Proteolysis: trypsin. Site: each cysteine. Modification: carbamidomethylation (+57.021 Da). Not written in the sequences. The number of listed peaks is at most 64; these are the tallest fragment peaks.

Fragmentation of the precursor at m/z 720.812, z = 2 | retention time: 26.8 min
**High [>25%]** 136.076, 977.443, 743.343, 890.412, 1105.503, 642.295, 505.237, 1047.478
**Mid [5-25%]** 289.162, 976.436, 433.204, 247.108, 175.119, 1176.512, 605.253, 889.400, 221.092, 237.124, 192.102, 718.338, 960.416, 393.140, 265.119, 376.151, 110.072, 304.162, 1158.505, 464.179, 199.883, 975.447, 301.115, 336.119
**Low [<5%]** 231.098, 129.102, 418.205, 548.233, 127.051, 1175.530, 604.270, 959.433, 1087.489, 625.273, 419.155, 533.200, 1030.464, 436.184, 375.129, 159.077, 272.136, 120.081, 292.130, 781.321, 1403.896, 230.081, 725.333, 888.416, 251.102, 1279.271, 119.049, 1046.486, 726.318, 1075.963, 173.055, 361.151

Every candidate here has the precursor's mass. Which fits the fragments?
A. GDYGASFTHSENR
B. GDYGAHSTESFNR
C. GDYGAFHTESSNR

A. Counting the matched b and y ions gives 13 for A, 8 for B and 8 for C.

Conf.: very strong
Marked peaks: [(110.072, "immonium H"), (120.081, "immonium F"), (136.076, "immonium Y"), (159.077, "int(AS)"), (173.055, "b2"), (175.119, "y1"), (221.092, "int(YG)"), (272.136, "y2-NH3"), (289.162, "y2"), (292.130, "int(YGA)"), (336.119, "b3"), (375.129, "b4-H2O"), (393.140, "b4"), (418.205, "y3"), (436.184, "a5"), (464.179, "b5"), (505.237, "y4"), (533.200, "b6-H2O"), (625.273, "y5-NH3"), (642.295, "y5"), (725.333, "y6-H2O"), (726.318, "y6-NH3"), (743.343, "y6"), (781.321, "b8-H2O"), (890.412, "y7"), (959.433, "y8-H2O"), (960.416, "y8-NH3"), (977.443, "y8"), (1030.464, "y9-H2O"), (1087.489, "y10-H2O"), (1105.503, "y10")]
Probable co-eluting peptide: YTEASGNLGNEER, 2+, precursor 720.32. Ions: b2 265.119, y2 304.162, y3 433.204, y5 604.270, y8 888.416, y9 975.447, y10 1046.486, y11 1175.530